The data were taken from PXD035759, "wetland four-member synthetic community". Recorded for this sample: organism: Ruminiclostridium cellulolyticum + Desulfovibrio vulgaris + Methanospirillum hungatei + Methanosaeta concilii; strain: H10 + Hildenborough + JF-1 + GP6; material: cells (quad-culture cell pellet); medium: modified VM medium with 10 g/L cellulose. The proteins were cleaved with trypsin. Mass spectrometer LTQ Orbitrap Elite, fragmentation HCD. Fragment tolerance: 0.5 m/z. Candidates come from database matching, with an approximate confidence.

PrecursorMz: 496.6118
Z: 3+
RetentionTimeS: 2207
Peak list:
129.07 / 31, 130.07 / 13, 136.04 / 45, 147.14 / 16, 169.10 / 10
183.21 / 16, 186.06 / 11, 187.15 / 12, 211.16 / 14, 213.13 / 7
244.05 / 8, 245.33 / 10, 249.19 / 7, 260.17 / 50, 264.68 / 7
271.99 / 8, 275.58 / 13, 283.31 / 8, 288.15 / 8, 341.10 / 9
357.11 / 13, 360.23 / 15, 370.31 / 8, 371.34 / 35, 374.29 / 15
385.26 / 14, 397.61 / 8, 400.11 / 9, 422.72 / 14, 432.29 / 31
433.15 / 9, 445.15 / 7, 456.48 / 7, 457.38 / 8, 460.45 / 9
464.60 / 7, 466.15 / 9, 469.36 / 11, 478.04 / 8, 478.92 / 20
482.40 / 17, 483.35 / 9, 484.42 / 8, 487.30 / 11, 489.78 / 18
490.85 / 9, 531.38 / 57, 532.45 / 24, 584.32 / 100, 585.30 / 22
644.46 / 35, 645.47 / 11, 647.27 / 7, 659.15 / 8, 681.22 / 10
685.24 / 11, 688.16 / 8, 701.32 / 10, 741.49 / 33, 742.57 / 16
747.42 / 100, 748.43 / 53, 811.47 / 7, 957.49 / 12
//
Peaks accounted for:
* 147.14 = y1
* 260.17 = y2
* 432.29 = y4
* 531.38 = y5
* 644.46 = y6
* 741.49 = y7
* 371.34 = y7^2
* 370.31 = b3
* 469.36 = b4
* 584.32 = b5
* 747.42 = b6
* 374.29 = b6^2
* 422.72 = b7^2
* 957.49 = b8
* 129.07 = y1-H2O
* 186.06 = a2 or b3^2
* 136.04 = imm. Y
* 433.15 = y4 13C
* 532.45 = y5 13C
* 585.30 = b5 13C
* 645.47 = y6 13C
* 742.57 = y7 13C
* 748.43 = b6 13C
Putative IDs:
#1 NVRVDYPLVGDIK 99%
Calculated mass: 1486.8144 Da
Precursor mass error: -0.5 ppm
Bonds covered: 9 of 12
From protein: Acetolactate synthase (Ccel_0303, B8I5B0)
Location: 312-324
Protein's organism: Ruminiclostridium cellulolyticum